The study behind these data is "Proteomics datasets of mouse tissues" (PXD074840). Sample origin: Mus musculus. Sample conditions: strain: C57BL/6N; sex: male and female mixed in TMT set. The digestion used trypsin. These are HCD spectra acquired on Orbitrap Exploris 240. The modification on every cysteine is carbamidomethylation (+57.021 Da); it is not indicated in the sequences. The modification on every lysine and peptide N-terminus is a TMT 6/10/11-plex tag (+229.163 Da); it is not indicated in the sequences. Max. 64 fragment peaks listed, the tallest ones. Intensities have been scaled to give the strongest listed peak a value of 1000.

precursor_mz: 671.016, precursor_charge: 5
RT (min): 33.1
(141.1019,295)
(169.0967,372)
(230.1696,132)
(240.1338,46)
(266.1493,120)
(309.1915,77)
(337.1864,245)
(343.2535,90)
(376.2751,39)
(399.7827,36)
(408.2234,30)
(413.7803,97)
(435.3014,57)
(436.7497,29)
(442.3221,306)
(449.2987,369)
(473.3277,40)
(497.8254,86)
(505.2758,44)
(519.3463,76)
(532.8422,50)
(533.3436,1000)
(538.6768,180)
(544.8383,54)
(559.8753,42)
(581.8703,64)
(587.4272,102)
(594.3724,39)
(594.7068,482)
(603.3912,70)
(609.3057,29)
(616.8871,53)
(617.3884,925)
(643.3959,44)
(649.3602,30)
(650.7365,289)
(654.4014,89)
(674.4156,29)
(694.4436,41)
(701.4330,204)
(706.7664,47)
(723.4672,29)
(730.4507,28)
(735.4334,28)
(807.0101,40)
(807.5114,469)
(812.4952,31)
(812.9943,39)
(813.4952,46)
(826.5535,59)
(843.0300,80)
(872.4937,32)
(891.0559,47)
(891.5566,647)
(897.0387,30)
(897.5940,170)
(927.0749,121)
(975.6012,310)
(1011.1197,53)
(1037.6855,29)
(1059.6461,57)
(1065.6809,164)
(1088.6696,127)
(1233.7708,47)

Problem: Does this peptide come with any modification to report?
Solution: Modifications to report: none.

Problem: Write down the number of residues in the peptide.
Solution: Its length is 23 residues.

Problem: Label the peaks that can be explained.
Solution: y1 +K (376.2751), y5 (1088.6696), y5(2+) (544.8383), y6(2+) +K (723.4672), y8(2+) +PA (807.5114), y8(3+) (538.6768), y9(2+) +A (843.0300), y10(2+) +P (891.5566), y10(3+) (594.7068), y11(2+) +A (927.0749), y12(2+) +P (975.6012), y12(3+) (650.7365), y13(2+) +A (1011.1197), y13(3+) (674.4156), y14(2+) +P (1059.6461), y14(3+) (706.7664), y15(3+) +A (730.4507), b1 +K (587.4272), b4 +PAA (826.5535), b4(2+) (413.7803), b5 +A (897.5940), b5(2+) (449.2987), b6(2+) +P (497.8254), b7 +A (1065.6809), b7(2+) (533.3436), b8(2+) +P (581.8703), b9 +A (1233.7708), b9(2+) (617.3884), b11(2+) +PA (701.4330), a7 (1037.6855), PA-28 internal (141.1019), PA internal (169.0967), PAA internal (240.1338), PAP internal (266.1493), APAP internal (337.1864), PAAAP internal (408.2234), PAPAPA internal (505.2758), PAPAK internal (694.4436), cleaved tag (230.1696)

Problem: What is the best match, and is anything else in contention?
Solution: KPAAAPAPAPAPAPAPAKPKEEK (0.99)

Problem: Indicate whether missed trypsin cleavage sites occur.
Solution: 1 left uncut: after K20.